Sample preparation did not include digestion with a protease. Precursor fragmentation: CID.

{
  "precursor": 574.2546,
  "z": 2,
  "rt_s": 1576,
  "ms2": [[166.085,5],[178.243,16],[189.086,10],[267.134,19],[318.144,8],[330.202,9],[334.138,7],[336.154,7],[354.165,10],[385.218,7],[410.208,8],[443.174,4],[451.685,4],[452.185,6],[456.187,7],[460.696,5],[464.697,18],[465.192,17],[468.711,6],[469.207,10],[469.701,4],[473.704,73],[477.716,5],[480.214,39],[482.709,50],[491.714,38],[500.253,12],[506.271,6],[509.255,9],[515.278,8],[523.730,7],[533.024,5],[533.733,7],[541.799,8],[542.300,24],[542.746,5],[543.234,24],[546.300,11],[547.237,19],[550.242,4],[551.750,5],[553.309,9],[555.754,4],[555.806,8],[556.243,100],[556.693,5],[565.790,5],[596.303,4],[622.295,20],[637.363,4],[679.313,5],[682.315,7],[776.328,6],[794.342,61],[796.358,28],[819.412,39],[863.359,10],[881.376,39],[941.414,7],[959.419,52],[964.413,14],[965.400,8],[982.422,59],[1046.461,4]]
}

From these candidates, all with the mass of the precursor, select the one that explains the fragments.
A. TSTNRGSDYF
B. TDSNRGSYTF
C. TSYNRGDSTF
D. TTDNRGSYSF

Choice C, TSYNRGDSTF. The matched b and y ions number 8 for A, 7 for B, 16 for C and 5 for D.

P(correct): 0.99
Fragment annotation: y1 at 166.085; y2 at 267.134; y3 at 354.165; y6 at 682.315; y7 at 796.358; y8 at 959.419; y8^2+ at 480.214; y9 at 1046.461; y9^2+ at 523.730; b2 at 189.086; b5 at 622.295; b6 at 679.313; b7 at 794.342; b8 at 881.376; b9 at 982.422; b9^2+ at 491.714; y3-18 at 336.154; y8-18 at 941.414; b3-18 at 334.138; b7-18 at 776.328; b8-18 at 863.359; b9-18 at 964.413; b9-17 at 965.400; b9-18^2+ at 482.709